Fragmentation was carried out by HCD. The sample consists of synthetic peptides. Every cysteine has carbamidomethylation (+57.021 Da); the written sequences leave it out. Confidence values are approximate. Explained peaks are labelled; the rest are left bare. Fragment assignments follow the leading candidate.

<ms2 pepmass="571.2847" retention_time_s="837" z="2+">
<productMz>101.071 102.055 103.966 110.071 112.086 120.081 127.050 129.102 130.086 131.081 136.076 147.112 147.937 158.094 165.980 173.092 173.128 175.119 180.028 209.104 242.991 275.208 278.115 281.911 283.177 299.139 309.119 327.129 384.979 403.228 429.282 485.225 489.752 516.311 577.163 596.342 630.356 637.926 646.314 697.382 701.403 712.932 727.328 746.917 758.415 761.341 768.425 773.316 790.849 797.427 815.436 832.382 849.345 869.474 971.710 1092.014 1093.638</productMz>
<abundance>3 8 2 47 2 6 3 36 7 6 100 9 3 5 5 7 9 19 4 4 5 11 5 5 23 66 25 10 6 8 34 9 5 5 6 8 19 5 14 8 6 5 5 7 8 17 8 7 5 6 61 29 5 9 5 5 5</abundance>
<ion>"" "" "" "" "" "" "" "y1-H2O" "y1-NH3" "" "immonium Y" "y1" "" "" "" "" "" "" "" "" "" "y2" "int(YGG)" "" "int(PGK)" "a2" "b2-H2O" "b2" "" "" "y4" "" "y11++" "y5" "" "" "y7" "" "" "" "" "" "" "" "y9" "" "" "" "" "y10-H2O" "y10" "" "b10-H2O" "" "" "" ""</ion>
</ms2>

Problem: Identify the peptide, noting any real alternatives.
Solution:
#1 YYGGAGGSPGKK - 0.99